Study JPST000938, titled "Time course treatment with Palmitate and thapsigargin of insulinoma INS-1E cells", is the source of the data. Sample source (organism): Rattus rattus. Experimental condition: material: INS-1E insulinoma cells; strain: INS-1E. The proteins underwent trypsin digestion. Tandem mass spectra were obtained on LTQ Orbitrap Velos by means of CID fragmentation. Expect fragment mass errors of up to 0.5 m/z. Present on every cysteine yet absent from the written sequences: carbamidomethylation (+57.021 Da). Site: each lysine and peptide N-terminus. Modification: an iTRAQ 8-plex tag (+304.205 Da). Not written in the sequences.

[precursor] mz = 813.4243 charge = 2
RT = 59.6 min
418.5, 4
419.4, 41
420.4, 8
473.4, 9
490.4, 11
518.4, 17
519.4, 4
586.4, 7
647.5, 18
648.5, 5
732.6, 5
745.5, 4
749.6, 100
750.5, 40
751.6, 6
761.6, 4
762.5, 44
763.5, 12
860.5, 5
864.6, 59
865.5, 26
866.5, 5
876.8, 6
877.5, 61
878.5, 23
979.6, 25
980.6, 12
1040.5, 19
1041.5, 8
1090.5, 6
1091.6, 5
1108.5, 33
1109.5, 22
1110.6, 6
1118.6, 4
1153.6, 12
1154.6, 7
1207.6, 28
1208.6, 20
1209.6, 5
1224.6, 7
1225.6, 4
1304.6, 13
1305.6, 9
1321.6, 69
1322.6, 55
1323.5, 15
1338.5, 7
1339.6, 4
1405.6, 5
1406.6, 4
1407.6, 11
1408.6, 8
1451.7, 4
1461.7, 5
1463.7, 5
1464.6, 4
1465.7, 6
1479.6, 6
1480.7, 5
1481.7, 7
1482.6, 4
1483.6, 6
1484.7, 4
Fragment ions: b1 (419.4), b1 iso1 (420.4), y4 (473.4), a2 (490.4), b2 (518.4), b2 iso1 (519.4), y5 (586.4), b3 (647.5), b3 iso1 (648.5), y6-17 (732.6), b4-17 (745.5), y6 (749.6), y6 iso1 (750.5), b4 (762.5), b4 iso1 (763.5), b5-17 (860.5), y7 (864.6), y7 iso1 (865.5), b5 (877.5), b5 iso1 (878.5), y8 (979.6), y8 iso1 (980.6), b6 (1040.5), b6 iso1 (1041.5), y9-18 (1090.5), y9 (1108.5), y9 iso1 (1109.5), b7 (1153.6), b7 iso1 (1154.6), y10 (1207.6), y10 iso1 (1208.6), b8 (1224.6), b8 iso1 (1225.6), b10 (1451.7)
Possible peptides:
1) NVEDDYIANLR, 99%
Mods: only the fixed ones | Elemental formula: C63[13C]7H112N19[15N]O24 | Theoretical neutral mass: 1624.8364 Da | Precursor mass error: -1.4 ppm | Share of listed intensity explained: 71% | Bond coverage: 9 of 10 | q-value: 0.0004 | Precursor neutral mass: 1624.834 Da | Stretches of unproven order: N9-L10